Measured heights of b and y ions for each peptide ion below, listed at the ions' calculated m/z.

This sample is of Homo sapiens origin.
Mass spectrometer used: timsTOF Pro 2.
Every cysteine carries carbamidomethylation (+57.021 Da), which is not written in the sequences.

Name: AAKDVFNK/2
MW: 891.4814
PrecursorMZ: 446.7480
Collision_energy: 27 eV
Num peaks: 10
261.156 53 y(2)
271.176 93 b(3)
386.203 77 b(4)
485.272 71 b(5)
507.293 82 y(4)
622.320 99 y(5)
632.340 75 b(6)
746.383 67 b(7)
750.414 100 y(6)
821.452 59 y(7)

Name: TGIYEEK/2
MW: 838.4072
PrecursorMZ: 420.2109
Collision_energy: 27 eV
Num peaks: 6
276.155 22 y(2)
405.198 22 y(3)
564.266 9 b(5)
568.261 100 y(4)
681.345 33 y(5)
738.367 28 y(6)

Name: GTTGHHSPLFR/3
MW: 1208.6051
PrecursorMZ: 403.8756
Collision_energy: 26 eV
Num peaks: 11
227.606 12 b(5)²⁺
296.135 29 b(6)²⁺
322.187 32 y(2)
378.711 52 y(6)²⁺
435.271 28 y(3)
447.241 45 y(7)²⁺
475.751 26 y(8)²⁺
526.275 29 y(9)²⁺
532.324 100 y(4)
619.356 71 y(5)
756.415 93 y(6)

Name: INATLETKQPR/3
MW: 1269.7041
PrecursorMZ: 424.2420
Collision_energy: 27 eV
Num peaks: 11
272.172 56 y(2)
315.190 96 y(5)²⁺
379.711 85 y(6)²⁺
400.230 78 y(3)
486.777 100 y(8)²⁺
528.325 60 y(4)
629.373 87 y(5)
758.416 98 y(6)
871.488 60 b(8)
871.500 67 y(7)
972.547 45 y(8)

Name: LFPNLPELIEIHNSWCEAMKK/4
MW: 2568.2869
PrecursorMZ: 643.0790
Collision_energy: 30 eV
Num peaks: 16
406.248 45 y(3)
472.255 18 b(4)
477.285 33 y(4)
606.328 70 y(5)
645.790 68 y(10)²⁺
682.392 35 b(6)
702.332 48 y(11)²⁺
766.359 47 y(6)
766.853 55 y(12)²⁺
823.395 43 y(13)²⁺
879.937 56 y(14)²⁺
944.458 100 y(15)²⁺
992.985 59 y(16)²⁺
1039.470 14 y(8)
1049.527 50 y(17)²⁺
1106.548 55 y(18)²⁺

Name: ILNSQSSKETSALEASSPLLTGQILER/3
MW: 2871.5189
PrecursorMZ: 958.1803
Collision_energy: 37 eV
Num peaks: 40
227.175 38 b(2)
341.218 40 b(3)
417.246 49 y(3)
530.330 23 y(4)
544.783 28 b(10)²⁺
556.309 59 b(5)
570.343 100 y(10)²⁺
613.859 50 y(11)²⁺
623.817 51 b(12)²⁺
643.341 25 b(6)
680.359 27 b(13)²⁺
715.410 69 y(6)
730.373 49 b(7)
744.881 60 b(14)²⁺
780.399 53 b(15)²⁺
816.457 69 y(7)
823.915 49 b(16)²⁺
849.475 34 y(16)²⁺
867.431 40 b(17)²⁺
929.541 63 y(8)
972.500 38 b(19)²⁺
987.511 40 b(9)
1029.042 20 b(20)²⁺
1042.625 29 y(9)
1079.566 48 b(21)²⁺
1088.558 19 b(10)
1108.076 35 b(22)²⁺
1139.678 74 y(10)
1159.116 37 y(22)²⁺
1172.106 32 b(23)²⁺
1175.590 37 b(11)
1226.710 13 y(11)
1228.648 26 b(24)²⁺
1246.627 26 b(12)
1266.661 32 y(24)²⁺
1285.190 29 b(25)²⁺
1313.742 7 y(12)
1349.711 31 b(26)²⁺
1359.711 14 b(13)
1384.779 16 y(13)